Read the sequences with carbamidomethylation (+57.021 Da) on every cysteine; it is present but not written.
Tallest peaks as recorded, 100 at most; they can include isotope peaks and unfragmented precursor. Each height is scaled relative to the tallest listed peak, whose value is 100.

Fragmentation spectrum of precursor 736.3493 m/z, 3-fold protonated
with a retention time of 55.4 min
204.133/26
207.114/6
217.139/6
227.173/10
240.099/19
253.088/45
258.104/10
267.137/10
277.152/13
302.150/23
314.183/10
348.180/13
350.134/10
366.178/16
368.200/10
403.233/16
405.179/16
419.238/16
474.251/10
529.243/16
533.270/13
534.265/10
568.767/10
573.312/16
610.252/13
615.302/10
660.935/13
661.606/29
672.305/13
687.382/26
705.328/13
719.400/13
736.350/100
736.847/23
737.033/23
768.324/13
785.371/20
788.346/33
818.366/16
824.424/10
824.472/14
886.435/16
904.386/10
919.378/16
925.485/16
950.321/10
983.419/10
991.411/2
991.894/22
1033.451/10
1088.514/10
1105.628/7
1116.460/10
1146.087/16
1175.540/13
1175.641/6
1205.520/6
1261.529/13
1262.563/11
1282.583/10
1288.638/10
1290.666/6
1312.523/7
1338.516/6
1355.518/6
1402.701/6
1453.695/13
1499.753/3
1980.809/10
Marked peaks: 204.133 y2 | 403.233 y4 | 687.382 y7 | 824.424 y8 | 925.485 y9 | 253.088 b2 | 366.178 b3 | 529.243 b4 | 788.346 b6 | 919.378 b7 | 1282.583 b10 | 314.183 y3-H2O | 1402.701 y13-NH3 | 736.350 prec 3+
Match: HDIYVCMISYTHNVAAQGK
Assignment confidence: very high
PTMs: only the fixed ones; Formula: C96H147N27O29S2; Calculated monoisotopic mass: 2206.0299 Da; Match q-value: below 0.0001; Observed mass: 2206.026 Da; Order not shown by the fragments: H1-D2, V5-C6, I8-Y10, N13-A15, A16-Q17, G18-K19

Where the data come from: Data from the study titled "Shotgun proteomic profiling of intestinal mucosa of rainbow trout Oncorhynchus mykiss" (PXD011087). Sample source (organism): Oncorhynchus mykiss. Rainbow trout were bath-exposed to Yersinia ruckeri biotype 1 (CSF007-82) or biotype 2 (A7959-11), or mock-exposed to sterile broth, and the posterior intestinal mucosa was sampled to profile proteome changes. Pools of three fish form three biological replicates per group; these runs are the information-dependent acquisition runs at 3 days post exposure. Sample conditions: material: posterior intestinal mucosa; treatment: mock exposure (sterile tryptic soya broth); time: 3 days post exposure; extract: FASP tryptic digest. The digesting enzyme was trypsin. Mass spectrometer: TripleTOF 5600.